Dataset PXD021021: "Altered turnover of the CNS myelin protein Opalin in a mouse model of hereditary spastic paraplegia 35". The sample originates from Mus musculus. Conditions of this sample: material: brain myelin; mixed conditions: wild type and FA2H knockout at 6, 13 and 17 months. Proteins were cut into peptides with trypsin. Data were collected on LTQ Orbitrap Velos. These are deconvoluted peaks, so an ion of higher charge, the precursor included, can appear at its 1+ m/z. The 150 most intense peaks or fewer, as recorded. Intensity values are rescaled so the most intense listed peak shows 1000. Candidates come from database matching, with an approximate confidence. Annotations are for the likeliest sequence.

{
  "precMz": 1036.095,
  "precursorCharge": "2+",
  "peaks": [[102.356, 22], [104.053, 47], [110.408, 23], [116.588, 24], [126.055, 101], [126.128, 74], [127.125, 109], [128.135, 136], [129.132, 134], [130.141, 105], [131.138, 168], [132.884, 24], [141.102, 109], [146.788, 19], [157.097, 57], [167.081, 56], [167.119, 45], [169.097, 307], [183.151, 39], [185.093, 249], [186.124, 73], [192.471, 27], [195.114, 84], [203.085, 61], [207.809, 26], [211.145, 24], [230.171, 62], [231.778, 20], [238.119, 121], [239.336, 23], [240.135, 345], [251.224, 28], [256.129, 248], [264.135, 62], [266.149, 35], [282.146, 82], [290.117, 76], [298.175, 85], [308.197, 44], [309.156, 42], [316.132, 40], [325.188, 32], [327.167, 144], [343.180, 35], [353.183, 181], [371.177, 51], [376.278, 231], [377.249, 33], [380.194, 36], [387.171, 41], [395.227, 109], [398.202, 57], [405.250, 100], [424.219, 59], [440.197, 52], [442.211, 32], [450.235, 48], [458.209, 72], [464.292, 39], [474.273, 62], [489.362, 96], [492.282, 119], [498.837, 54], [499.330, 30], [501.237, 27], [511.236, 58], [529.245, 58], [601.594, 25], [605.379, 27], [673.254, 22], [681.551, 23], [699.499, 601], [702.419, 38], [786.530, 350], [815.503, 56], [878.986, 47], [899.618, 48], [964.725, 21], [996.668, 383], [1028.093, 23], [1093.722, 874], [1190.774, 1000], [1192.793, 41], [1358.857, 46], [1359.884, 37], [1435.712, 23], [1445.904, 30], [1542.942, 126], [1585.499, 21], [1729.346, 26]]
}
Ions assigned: 1190.774 -> y9, 1093.722 -> y8, 699.499 -> y4, 996.668 -> y7, 786.530 -> y5, 240.135 -> internal PAA, 169.097 -> internal PA, 185.093 -> internal SP, 256.129 -> internal ASP, 376.278 -> y1, 353.183 -> internal APSP, 131.138 -> reporter, 327.167 -> internal ASPA, 128.135 -> reporter, 129.132 -> reporter, 1542.942 -> y13, 238.119 -> internal ASP-H2O, 492.282 -> internal PPPIS, 141.102 -> internal PA-CO, 395.227 -> internal PPIS, 127.125 -> reporter, 130.141 -> reporter, 405.250 -> internal PPPI, 489.362 -> y2, 298.175 -> internal PIS, 195.114 -> internal PP, 282.146 -> internal PSP, 290.117 -> b3, 126.128 -> reporter, 458.209 -> b5, 230.171 -> tag ion, 264.135 -> internal PSP-H2O, 203.085 -> b2, 424.219 -> internal PAAPS, 511.236 -> b6-H2O, 529.245 -> b6, 157.097 -> internal SP-CO, 167.081 -> internal SP-H2O, 440.197 -> b5-H2O, 450.235 -> internal PSPAP, 899.618 -> y6, 104.053 -> imm. M, 1358.857 -> y11, 167.119 -> internal PP-CO, 308.197 -> internal PPI, 387.171 -> b4, 183.151 -> internal PI-CO, 266.149 -> internal PAP, 1445.904 -> y12, 211.145 -> internal PI
Candidate: MASPAAPSPAPPPISPIIK[TMT6plex] (secure, 99%)
Modifications: a TMT 6/10/11-plex tag on K19 | Formula: C93[13C]4H160N21[15N]O25S | Calculated monoisotopic mass: 2070.1750 Da | Matched intensity: 85% | Backbone bonds with an ion: 15 of 18 | Protein: Cdc42 effector protein 1 (Cdc42ep1, Q91W92) | Residues: 99-117 | Taxon: Mus musculus